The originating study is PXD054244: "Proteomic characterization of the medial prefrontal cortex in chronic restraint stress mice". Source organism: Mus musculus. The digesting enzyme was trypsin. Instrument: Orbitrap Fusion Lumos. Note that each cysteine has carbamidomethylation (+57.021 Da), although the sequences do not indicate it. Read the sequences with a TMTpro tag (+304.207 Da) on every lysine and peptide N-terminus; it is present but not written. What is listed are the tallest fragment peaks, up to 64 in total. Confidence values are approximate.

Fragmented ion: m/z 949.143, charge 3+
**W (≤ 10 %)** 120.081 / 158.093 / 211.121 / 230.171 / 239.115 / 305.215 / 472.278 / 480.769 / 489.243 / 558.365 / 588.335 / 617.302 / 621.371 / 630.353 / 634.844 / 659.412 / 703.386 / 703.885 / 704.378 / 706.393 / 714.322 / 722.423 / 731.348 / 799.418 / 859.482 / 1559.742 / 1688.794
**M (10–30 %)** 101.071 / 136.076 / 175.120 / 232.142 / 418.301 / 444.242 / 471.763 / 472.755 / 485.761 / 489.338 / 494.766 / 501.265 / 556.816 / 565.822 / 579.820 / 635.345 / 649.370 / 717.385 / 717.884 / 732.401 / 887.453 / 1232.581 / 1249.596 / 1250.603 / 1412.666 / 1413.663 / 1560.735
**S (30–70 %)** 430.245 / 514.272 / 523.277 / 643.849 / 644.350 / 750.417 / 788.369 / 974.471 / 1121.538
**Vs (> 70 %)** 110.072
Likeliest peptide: LACTHTGIQFYQFSVGNQQEGR, probability 0.99
Calculated mass: 2844.3938 Da
Bond coverage: 19 of 21
Organism: Mus musculus
Measured neutral mass: 2844.407 Da
Annotation: imm. Q at 101.071; imm. H at 110.072; imm. F at 120.081; imm. Y at 136.076; y1-NH3 at 158.093; y1 at 175.120; int. TH-CO at 211.121; y2 at 232.142; int. TH at 239.115; intact tag at 305.215; b1 at 418.301; b5++ at 444.242; b6-H2O++ at 485.761; y4 at 489.243; b2 at 489.338; b6++ at 494.766; b7-H2O++ at 514.272; b7++ at 523.277; b8++ at 579.820; y5 at 617.302; a3 at 621.371; b9-H2O++ at 634.844; b9++ at 643.849; b9++ isotope at 644.350; b3 at 649.370; y6-NH3 at 714.322; b10++ at 717.385; b10++ isotope at 717.884; a4 at 722.423; y6 at 731.348; b4-H2O at 732.401; b4 at 750.417; y7 at 788.369; y9 at 974.471; y10 at 1121.538; y11-NH3 at 1232.581; y11 at 1249.596; y11 isotope at 1250.603; y12 at 1412.666; y12 isotope at 1413.663; y13 at 1559.742; y13 isotope at 1560.735